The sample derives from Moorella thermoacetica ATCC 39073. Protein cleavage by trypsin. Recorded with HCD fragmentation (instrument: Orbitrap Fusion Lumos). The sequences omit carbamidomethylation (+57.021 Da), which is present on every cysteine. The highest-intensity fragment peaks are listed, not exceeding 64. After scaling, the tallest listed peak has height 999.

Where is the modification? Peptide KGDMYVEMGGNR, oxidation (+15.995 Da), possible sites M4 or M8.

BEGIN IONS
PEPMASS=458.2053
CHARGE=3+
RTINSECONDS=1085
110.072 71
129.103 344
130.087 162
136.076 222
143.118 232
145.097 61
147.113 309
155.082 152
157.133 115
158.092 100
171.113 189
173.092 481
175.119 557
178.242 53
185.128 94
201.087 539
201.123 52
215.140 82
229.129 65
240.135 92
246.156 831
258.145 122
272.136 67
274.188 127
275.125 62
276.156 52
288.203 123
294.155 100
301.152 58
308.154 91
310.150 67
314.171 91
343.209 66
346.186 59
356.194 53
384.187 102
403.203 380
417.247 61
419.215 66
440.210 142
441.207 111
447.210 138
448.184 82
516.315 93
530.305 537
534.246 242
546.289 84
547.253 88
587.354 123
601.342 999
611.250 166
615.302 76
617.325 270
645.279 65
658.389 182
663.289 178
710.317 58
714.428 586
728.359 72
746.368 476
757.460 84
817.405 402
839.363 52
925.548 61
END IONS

Localized to M4: KGDM(ox)YVEMGGNR. y5 at 534.246, b5 at 611.250 and y6 at 663.289 will fit M4 but will not fit M8.

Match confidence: near certain, 99%
Peak labels: y1 175.12 | y3 346.19 | y4 403.20 | y5 534.25 | y6 663.29 | b3 301.15 | b4 448.18 | b5 611.25 | b6 710.32 | b7 839.36 | y1-NH3 158.09 | y2-NH3 272.14 | y6-H2O 645.28 | b4-CH4SO 384.19 | b5-CH4SO 547.25 | Imm-Y 136.08
Probable co-eluting peptide: TAHHPAVAALEVR (3+), giving b2 173.09 | y2 274.19 | b3 310.15 | b4 447.21 | y4 516.32 | y5 587.35 | b6 615.30 | y6 658.39 | y7 757.46 | y9 925.55